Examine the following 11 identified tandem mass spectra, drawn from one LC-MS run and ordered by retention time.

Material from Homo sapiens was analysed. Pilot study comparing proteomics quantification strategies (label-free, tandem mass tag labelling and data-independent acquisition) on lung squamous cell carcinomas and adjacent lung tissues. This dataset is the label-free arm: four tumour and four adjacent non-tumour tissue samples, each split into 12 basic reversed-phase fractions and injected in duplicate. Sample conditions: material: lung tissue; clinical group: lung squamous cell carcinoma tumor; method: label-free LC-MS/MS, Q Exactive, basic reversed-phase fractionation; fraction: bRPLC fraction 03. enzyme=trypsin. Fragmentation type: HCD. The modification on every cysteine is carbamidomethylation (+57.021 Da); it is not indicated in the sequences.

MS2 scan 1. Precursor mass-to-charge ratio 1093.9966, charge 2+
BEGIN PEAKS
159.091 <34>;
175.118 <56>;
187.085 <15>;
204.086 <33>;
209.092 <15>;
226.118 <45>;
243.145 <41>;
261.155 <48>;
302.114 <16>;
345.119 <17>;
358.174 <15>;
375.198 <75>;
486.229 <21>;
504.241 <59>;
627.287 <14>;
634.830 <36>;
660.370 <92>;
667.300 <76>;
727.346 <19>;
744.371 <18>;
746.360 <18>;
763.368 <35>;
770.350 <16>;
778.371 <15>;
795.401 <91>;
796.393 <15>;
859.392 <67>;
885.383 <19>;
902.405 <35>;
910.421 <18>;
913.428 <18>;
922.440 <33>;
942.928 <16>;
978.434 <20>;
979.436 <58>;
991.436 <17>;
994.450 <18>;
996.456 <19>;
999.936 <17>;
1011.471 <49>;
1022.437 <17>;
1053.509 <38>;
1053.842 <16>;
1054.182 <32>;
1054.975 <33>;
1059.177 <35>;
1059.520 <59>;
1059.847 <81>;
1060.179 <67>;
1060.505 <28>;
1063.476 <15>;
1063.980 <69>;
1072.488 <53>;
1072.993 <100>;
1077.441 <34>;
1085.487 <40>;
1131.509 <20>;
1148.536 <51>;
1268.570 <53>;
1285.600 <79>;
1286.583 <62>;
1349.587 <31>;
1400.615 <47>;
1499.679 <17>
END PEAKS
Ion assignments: y2 +NK (261.155), y3 +N (375.198), y4 +E (504.241), y5 +Y (667.300), y6 +K (795.401), y7 +D (910.421), y8 +T (1011.471), y9 +H (1148.536), y10 +H (1285.600), y11 +D (1400.615), y12 +V (1499.679), y16^2+ (979.436), b2 +[+43.0058]-WD (345.119), b7 (902.405), y2-H2O (243.145), y3-NH3 (358.174), y4-H2O (486.229), y6-NH3 (778.371), y8-NH3 (994.450), y9-NH3 (1131.509), y10-NH3 (1268.570), y15-NH3^2+ (913.428), b6-NH3 (770.350), b7-NH3 (885.383), b8-NH3 (1022.437), precursor-NH3^2+ (1085.487), Imm-W (159.091)
Suggested sequence: [+43.0058]-WDTNKVDHHTDKYENNK (prob. 0.99)
Explained intensity: 43% | Cleavages seen: 13 of 16 | Source protein: Coagulation factor XIII A chain (F13A1, P00488) | Species: Homo sapiens | Observed mass: 2185.979 Da

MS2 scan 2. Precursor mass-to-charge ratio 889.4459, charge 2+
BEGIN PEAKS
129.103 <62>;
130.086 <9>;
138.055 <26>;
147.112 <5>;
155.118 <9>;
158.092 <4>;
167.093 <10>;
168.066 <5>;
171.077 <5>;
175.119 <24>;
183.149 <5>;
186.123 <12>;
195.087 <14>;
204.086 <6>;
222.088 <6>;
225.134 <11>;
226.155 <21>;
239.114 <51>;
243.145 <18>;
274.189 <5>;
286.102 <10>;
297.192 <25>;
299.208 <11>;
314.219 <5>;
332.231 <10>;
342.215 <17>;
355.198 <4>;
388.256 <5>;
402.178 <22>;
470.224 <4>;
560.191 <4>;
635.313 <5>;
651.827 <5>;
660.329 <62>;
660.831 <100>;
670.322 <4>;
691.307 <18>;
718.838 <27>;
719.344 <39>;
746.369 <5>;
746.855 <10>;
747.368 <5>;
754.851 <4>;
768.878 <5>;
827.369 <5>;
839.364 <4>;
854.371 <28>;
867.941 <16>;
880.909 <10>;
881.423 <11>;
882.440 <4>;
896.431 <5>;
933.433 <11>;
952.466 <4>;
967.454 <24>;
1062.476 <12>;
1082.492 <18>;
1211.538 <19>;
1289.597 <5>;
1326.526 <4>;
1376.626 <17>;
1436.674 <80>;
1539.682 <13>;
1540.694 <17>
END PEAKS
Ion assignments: y1 +R (175.119), y9 (691.307), y10 +Y (854.371), y11 +I (967.454), y12 +D (1082.492), y13 +E (1211.538), y14^2+ +K (670.322), y15 +P (1436.674), y15^2+ (718.838), b2 +[+43.0058]-KA (243.145), b3 +V (342.215), y1-NH3 (158.092), b2-H2O (225.134), a3 (314.219), int. PKE (355.198), int. PKED (470.224), int. PKEDIY (746.369), y15^2+ isotope (719.344)
Suggested sequence: [+43.0058]-KAVPKEDIYSGGGGGGSR (prob. 0.95)
Explained intensity: 34% | Cleavages seen: 9 of 17 | Source protein: Heterogeneous nuclear ribonucleoprotein A0 (HNRNPA0, Q13151) | Species: Homo sapiens | Observed mass: 1776.877 Da

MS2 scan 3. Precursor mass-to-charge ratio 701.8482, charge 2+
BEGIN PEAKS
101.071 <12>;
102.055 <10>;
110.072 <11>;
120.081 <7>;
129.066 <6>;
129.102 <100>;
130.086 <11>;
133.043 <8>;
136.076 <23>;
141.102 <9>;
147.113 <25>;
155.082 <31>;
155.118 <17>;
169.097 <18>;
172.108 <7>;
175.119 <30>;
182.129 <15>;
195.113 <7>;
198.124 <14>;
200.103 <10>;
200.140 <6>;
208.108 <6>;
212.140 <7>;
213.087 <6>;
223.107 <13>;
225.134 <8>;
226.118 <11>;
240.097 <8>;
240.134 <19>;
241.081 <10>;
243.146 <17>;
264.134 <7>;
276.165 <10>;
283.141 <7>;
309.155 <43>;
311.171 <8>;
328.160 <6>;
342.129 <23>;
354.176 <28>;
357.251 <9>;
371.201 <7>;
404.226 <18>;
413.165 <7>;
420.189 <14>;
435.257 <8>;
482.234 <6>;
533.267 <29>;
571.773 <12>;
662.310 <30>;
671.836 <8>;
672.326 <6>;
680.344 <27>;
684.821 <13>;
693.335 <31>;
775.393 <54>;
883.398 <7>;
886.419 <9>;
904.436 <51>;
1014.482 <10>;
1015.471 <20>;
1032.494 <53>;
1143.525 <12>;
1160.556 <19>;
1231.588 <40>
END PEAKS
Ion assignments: y1 +R (175.119), y2 +T (276.165), y3 +Q (404.226), y4 +E (533.267), y5 +E (662.310), y6 +L (775.393), y7 +E (904.436), y8 +Q (1032.494), y9 +Q (1160.556), y10 +A (1231.588), b1 +[+43.0058]-K (172.108), b2 +A (243.146), b3 +Q (371.201), y7-H2O (886.419), y8-H2O (1014.482), y8-NH3 (1015.471), y9-NH3 (1143.525), y9-H2O^2+ (571.773), b2-H2O (225.134), b2-NH3 (226.118), b3-NH3 (354.176), b4-NH3 (482.234), precursor-NH3^2+ (693.335), int. AQ (200.103), int. AQQ (328.160), Imm-Q (101.071), Imm-E (102.055)
Suggested sequence: [+43.0058]-KAQQELEEQTR (prob. 0.99)
Explained intensity: 49% | Cleavages seen: 10 of 10 | Source protein: Moesin (MSN, P26038) | Species: Homo sapiens | Observed mass: 1401.682 Da

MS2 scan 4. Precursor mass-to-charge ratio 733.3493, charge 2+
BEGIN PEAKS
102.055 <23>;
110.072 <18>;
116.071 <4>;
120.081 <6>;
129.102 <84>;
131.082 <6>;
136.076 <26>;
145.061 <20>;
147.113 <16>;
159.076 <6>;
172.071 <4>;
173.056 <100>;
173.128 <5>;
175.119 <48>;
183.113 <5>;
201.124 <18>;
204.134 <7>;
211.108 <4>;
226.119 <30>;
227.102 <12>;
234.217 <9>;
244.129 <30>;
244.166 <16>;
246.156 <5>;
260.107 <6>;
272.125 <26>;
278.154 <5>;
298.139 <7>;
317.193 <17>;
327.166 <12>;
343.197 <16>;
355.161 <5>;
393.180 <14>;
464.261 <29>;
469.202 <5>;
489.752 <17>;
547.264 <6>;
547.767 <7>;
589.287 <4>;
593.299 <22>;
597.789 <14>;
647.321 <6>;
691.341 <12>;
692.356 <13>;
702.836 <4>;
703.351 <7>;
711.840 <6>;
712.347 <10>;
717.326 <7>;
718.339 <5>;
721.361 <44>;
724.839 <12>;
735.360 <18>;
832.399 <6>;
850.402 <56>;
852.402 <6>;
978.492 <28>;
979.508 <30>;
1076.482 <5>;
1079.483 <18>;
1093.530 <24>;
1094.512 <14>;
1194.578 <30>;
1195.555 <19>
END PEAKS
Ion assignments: y1 +R (175.119), y2 +A (246.156), y3 +A (317.193), y4 +F (464.261), y5 +E (593.299), y6 +Q (721.361), y7 +E (850.402), y8 +K (978.492), y8^2+ (489.752), y9 +D (1093.530), y9^2+ (547.264), y10 +T (1194.578), y10^2+ (597.789), y11^2+ +V (647.321), b1 +[+43.0058]-E (173.056), b2 +V (272.125), y6-H2O (703.351), y7-H2O (832.399), b3-H2O (355.161), a1 (145.061), a2 (244.129), precursor-NH3^2+ (724.839), int. VT-CO (173.128), int. VT-H2O (183.113), int. VT (201.124), Imm-E (102.055), Imm-F (120.081), y9^2+ isotope (547.767)
Suggested sequence: [+43.0058]-EVTDKEQEFAAR (prob. 0.99)
Explained intensity: 56% | Cleavages seen: 11 of 11 | Source protein: Band 4.1-like protein 3 (EPB41L3, Q9Y2J2) | Species: Homo sapiens | Observed mass: 1464.684 Da

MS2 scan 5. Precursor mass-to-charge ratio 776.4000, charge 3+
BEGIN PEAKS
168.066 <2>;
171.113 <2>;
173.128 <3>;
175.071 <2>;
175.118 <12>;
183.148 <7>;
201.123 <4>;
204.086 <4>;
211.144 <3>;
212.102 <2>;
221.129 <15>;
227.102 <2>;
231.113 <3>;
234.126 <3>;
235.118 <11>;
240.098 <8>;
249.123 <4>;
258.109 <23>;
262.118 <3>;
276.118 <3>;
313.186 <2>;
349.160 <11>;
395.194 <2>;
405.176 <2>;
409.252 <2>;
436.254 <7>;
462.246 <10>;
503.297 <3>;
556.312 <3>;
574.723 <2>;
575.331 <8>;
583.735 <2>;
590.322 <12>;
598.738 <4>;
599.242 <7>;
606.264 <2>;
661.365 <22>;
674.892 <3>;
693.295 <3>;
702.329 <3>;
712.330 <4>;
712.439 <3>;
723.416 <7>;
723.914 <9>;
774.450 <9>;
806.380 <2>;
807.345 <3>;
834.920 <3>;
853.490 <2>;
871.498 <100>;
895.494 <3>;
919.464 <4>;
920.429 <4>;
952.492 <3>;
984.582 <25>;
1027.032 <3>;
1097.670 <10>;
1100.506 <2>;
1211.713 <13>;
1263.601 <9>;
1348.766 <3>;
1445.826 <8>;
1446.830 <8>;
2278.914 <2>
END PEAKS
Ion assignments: y1 +R (175.118), y4 +SQI (503.297), y5 +S (590.322), y6 +A (661.365), y7 +L (774.450), y8 +P (871.498), y8^2+ (436.254), y9 +L (984.582), y10 +I (1097.670), y11 +N (1211.713), y12 +H (1348.766), y12^2+ (674.892), y13 +P (1445.826), y13^2+ (723.416), y16^2+ +SQE (895.494), y17^2+ +N (952.492), b2 +SS (175.071), b3 +T (276.118), y8-H2O (853.490), b3-H2O (258.109), b4-H2O (405.176), b11-H2O^2+ (606.264), int. LP-CO (183.148), int. LP (211.144), int. TF-CO (221.129), int. EP (227.102), int. TF-H2O (231.113), int. FN-CO (234.126), int. PH (235.118), int. TF (249.123), int. FN (262.118), int. PHN (349.160), int. PHNI (462.246), int. PHNIL (575.331), y13^2+ isotope (723.914), y13 isotope (1446.830)
Suggested sequence: SSTFNSQEPHNILPLASSQIR as its M+1 isotope (prob. 0.90)
Explained intensity: 80% | Cleavages seen: 15 of 20 | Source protein: Conserved oligomeric Golgi complex subunit 1 (COG1, Q8WTW3) | Species: Homo sapiens | Observed mass: 2326.178 Da (M+1 peak)

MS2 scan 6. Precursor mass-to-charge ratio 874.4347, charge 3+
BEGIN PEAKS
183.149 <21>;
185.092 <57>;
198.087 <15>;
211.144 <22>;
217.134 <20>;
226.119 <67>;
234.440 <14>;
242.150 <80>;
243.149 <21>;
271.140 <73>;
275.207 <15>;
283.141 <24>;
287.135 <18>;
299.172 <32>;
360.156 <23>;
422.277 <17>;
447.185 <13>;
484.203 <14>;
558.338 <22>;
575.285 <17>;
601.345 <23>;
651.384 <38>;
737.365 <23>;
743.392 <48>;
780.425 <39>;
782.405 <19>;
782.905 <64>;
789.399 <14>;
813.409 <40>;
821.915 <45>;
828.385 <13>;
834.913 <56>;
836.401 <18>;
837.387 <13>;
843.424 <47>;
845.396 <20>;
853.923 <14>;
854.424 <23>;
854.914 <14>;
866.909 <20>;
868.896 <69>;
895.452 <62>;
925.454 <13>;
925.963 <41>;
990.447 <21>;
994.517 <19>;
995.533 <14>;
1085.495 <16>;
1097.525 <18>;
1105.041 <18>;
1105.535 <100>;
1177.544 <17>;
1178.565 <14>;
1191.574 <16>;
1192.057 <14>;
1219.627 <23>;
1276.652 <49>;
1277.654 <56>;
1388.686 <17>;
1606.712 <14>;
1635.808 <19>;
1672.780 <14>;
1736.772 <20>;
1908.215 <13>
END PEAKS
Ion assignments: y2 +KK (275.207), y3 +F (422.277), y5 +TQ (651.384), y6 +E (780.425), y7 +D (895.452), y8 +V (994.517), y10 +PQ (1219.627), y11 +G (1276.652), y16^2+ (925.454), y19^2+ +PFD (1105.041), b2 +[+43.0058]-VV (242.150), b3 +G (299.172), y9-NH3 (1105.535), b16-H2O^2+ (854.914), int. VGN (271.140), int. QGP (283.141), int. PFD (360.156), int. PFDS (447.185), int. PFDSK (575.285), y11 isotope (1277.654)
Suggested sequence: [+43.0058]-VVGNPFDSKTEQGPQVDETQFKK (prob. 0.99)
Explained intensity: 39% | Cleavages seen: 12 of 22 | Source protein: Aldehyde dehydrogenase, mitochondrial (ALDH2, P05091) | Species: Homo sapiens | Observed mass: 2620.282 Da

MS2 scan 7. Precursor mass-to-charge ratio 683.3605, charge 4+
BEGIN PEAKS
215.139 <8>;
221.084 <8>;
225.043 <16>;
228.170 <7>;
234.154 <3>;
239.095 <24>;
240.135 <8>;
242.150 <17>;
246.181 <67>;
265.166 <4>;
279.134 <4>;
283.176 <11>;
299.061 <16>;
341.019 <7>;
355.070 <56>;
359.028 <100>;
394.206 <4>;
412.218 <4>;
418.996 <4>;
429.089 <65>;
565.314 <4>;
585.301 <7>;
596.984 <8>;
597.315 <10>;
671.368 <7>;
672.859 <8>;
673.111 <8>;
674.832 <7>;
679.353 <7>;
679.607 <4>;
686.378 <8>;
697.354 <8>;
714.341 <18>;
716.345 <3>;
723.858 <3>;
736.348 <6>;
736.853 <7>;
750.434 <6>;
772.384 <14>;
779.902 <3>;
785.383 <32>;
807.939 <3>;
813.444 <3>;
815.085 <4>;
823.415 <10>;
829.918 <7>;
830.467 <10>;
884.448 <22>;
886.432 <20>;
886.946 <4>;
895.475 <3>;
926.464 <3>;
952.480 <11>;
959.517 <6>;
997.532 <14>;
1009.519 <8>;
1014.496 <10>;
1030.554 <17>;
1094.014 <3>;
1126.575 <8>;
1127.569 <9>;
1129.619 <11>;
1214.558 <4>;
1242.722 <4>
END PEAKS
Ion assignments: y2 +VK (246.181), y7 (830.467), y8 +E (959.517), y9 +A (1030.554), y10 +V (1129.619), y10^2+ (565.314), y12^2+ +EI (686.378), y14^2+ +DK (807.939), y16^3+ +SS (596.984), y17^2+ +D (952.480), y2-H2O (228.170), y7-NH3 (813.444), b2-NH3 (283.176), b3-NH3 (412.218), b6-NH3 (697.354), b11-NH3 (1214.558), b13-NH3^2+ (736.348), y16^3+ isotope (597.315), b13-NH3^2+ isotope (736.853)
Suggested sequence: [+43.0058]-KKEEGVIDSSDKEIVAEAERLDVK (prob. 0.90)
Explained intensity: 26% | Cleavages seen: 9 of 23 | Source protein: Eukaryotic translation initiation factor 5 (EIF5, P55010) | Species: Homo sapiens | Observed mass: 2729.413 Da

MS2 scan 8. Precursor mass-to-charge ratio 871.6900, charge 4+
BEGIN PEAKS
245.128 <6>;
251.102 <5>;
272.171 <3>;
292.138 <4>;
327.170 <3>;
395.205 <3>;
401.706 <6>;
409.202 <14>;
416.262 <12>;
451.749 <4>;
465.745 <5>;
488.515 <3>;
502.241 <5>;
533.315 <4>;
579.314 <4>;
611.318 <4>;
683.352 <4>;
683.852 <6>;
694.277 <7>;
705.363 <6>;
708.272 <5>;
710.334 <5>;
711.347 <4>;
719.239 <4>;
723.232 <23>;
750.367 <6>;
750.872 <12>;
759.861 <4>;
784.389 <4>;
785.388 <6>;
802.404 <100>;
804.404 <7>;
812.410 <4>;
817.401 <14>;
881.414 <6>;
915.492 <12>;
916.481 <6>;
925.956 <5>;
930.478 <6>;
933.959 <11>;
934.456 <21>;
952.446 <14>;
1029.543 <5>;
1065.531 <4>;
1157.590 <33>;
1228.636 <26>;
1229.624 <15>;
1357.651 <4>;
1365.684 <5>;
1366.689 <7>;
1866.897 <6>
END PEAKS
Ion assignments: y3 +QIR (416.262), y6 +SSD (705.363), y7 +P (802.404), y7^2+ (401.706), y8 +I (915.492), y12 (1228.636), y13 +H (1365.684), y13^2+ (683.352), y17 (1866.897), y17^2+ (933.959), b2 +YS (251.102), b7 (817.401), b7^2+ (409.202), b8 +L (930.478), b8^2+ (465.745), b9 +V (1029.543), b10 +Q (1157.590), b10^2+ (579.314), y7-H2O (784.389), y7-NH3 (785.388), b14-H2O^2+ (750.367), b14-NH3^2+ (750.872), int. PF (245.128), int. GPH (292.138), int. PFWA (502.241), y13^2+ isotope (683.852), y17^2+ isotope (934.456), y13 isotope (1366.689)
Suggested sequence: YSFKGPHLVQSDGTVPFWAHAGNAIPSSDQIR as its M+1 isotope (prob. 0.90)
Explained intensity: 71% | Cleavages seen: 12 of 31 | Source protein: Protein ERGIC-53 (LMAN1, P49257) | Species: Homo sapiens | Observed mass: 3482.731 Da (M+1 peak)

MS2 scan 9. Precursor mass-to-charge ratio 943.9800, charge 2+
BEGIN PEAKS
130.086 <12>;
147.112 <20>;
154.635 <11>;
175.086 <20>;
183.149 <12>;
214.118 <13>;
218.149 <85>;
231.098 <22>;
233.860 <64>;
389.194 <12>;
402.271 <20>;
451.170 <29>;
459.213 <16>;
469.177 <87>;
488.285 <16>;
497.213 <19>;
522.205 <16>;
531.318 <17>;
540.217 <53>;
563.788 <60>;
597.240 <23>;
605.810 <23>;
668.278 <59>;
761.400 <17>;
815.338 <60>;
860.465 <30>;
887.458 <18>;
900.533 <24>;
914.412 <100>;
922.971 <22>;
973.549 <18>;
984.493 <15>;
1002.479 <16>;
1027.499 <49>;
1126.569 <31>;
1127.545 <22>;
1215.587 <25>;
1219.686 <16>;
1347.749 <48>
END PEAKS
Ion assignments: y1 +K (147.112), y2 +A (218.149), y4 +AI (402.271), y5 +E (531.318), y7 +TE (761.400), y8 +V (860.465), y9 +I (973.549), y11 +FV (1219.686), y13 +GA (1347.749), b4 (469.177), b5 +A (540.217), b6 +G (597.240), b7 +A (668.278), b8 +F (815.338), b9 +V (914.412), b10 +I (1027.499), b11 +V (1126.569), b11^2+ (563.788), y1-NH3 (130.086), b4-H2O (451.170), b5-H2O (522.205), int. TE (231.098)
Suggested sequence: [+43.0058]-NSSHAGAFVIVTEEAIAK (prob. 0.99)
Explained intensity: 71% | Cleavages seen: 12 of 17 | Source protein: Alanine--tRNA ligase, cytoplasmic (AARS1, P49588) | Species: Homo sapiens | Observed mass: 1885.945 Da

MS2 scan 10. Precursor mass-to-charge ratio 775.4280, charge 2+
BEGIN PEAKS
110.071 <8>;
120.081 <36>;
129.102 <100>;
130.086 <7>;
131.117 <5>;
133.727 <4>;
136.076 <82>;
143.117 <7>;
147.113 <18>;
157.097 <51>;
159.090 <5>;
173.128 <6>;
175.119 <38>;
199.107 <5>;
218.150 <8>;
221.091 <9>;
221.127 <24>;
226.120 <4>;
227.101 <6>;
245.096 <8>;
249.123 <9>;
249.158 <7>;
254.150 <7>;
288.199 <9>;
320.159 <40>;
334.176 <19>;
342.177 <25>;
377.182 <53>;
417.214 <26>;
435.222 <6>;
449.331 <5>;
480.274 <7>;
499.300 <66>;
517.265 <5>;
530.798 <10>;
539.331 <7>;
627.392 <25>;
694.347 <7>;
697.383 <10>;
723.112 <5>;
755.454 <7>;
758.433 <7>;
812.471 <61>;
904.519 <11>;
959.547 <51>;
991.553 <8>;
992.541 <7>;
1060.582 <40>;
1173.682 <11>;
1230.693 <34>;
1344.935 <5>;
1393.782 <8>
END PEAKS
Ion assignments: y1 +R (175.119), y2 +L (288.199), y4 +PN (499.300), y5 +K (627.392), y6 +Q (755.454), y7 +G (812.471), y8 +F (959.547), y8^2+ (480.274), y9 +T (1060.582), y9^2+ (530.798), y10 +L (1173.682), y11 +G (1230.693), y12^2+ +Y (697.383), b1 +[+43.0058]-I (157.097), b2 +Y (320.159), b3 +G (377.182), a1 (129.102), int. YG (221.091), int. TF-CO (221.127), int. TF (249.123), int. YGL (334.176), int. YGLT (435.222), Imm-F (120.081), Imm-Y (136.076)
Suggested sequence: [+43.0058]-IYGLTFGQKPNLR (prob. 0.99)
Explained intensity: 78% | Cleavages seen: 11 of 12 | Source protein: Podocan (PODN, Q7Z5L7) | Species: Homo sapiens | Observed mass: 1548.841 Da

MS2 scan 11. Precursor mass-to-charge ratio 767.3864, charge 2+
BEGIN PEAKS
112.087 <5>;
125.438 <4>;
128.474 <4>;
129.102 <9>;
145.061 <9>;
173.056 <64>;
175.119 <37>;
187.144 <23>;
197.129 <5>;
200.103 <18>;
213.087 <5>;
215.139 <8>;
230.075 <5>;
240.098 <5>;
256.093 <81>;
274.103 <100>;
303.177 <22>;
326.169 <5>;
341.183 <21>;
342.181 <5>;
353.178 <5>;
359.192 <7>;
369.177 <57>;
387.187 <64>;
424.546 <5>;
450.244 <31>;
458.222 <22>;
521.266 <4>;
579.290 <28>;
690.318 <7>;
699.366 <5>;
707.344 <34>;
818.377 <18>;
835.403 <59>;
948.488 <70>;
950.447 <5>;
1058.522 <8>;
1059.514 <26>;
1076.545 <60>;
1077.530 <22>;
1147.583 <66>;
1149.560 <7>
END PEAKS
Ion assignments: y1 +R (175.119), y2 +Q (303.177), y3 +F (450.244), y4 +E (579.290), y5 +Q (707.344), y6 +Q (835.403), y7 +L (948.488), y8 +Q (1076.545), y9 +A (1147.583), b1 +[+43.0058]-E (173.056), b2 +T (274.103), b3 +L (387.187), b4 +A (458.222), b6 +QL (699.366), y5-NH3 (690.318), y6-NH3 (818.377), y8-NH3 (1059.514), b2-H2O (256.093), b3-H2O (369.177), a1 (145.061), a3 (359.192), int. TL-CO (187.144), int. TL-H2O (197.129), int. AQ (200.103), int. TL (215.139), Imm-R-NH3 (112.087)
Suggested sequence: [+43.0058]-ETLAQLQQEFQR (prob. 0.99)
Explained intensity: 89% | Cleavages seen: 11 of 11 | Source protein: Prefoldin subunit 6 (PFDN6, O15212) | Species: Homo sapiens | Observed mass: 1532.758 Da